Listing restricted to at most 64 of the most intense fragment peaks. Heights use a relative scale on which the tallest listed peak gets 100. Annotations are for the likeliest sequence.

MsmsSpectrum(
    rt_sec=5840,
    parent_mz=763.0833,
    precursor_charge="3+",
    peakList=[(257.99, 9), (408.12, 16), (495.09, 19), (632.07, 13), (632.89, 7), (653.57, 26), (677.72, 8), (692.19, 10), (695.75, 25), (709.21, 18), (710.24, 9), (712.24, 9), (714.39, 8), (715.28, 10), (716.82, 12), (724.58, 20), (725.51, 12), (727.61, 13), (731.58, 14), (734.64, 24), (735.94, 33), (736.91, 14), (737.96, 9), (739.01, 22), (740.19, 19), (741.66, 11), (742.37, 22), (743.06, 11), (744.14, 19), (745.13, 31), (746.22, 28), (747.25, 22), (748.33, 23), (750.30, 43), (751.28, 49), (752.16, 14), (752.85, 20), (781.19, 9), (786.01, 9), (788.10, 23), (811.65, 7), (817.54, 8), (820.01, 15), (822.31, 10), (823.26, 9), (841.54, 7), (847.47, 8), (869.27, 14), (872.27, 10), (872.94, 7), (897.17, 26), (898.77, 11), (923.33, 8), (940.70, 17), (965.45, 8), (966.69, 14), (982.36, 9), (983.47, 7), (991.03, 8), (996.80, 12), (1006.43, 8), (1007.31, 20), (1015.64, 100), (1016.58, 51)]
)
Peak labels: 257.99: b2; 408.12: y3; 495.09: y4; 653.57: y12^2; 692.19: y6-17; 709.21: y6; 710.24: y6 isotope; 745.13: y14^2; 822.31: y7; 847.47: b16^2; 869.27: b8; 897.17: b17^2; 940.70: b18^2; 982.36: b9; 983.47: b9 isotope; 1006.43: y9-18 or y19-18^2; 1015.64: y19^2
Proposed peptide: [+57.0215]-SLPSLGWALPALTTLDVSFNK
Confidence in the match: 65%

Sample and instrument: The digest was prepared with trypsin. Fragmentation | CID. Fragment masses are of low resolution, good to about 0.5 m/z.